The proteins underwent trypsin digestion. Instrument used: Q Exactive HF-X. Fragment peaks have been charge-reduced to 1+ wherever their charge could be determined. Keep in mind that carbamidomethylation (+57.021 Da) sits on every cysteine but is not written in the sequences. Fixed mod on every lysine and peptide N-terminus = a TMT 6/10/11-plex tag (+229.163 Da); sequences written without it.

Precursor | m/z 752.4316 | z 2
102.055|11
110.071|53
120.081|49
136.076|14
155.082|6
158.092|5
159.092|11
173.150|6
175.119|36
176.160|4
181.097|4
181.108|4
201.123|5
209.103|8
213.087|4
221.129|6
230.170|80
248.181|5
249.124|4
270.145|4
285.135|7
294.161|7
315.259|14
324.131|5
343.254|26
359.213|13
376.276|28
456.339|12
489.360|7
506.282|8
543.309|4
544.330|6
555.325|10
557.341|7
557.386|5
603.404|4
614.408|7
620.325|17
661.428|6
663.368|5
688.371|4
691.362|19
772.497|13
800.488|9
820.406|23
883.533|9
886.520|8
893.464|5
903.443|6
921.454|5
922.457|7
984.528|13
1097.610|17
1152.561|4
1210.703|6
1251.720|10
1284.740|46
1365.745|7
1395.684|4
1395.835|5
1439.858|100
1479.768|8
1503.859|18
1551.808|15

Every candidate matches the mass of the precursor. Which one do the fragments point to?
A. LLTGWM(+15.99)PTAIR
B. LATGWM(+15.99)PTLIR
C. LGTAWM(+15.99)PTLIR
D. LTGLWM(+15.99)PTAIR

A; LLTGWM(+15.99)PTAIR.

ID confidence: firm
Ions assigned:
230.170 → tag ion
175.119 → y1
343.254 → b1
1503.859 → precursor
1097.610 → y10-CH4SO
315.259 → a1
772.497 → a5
984.528 → y9-CH4SO
456.339 → b2
159.092 → imm(W)
800.488 → b5
557.341 → y5
614.408 → b4
557.386 → b3
158.092 → y1-NH3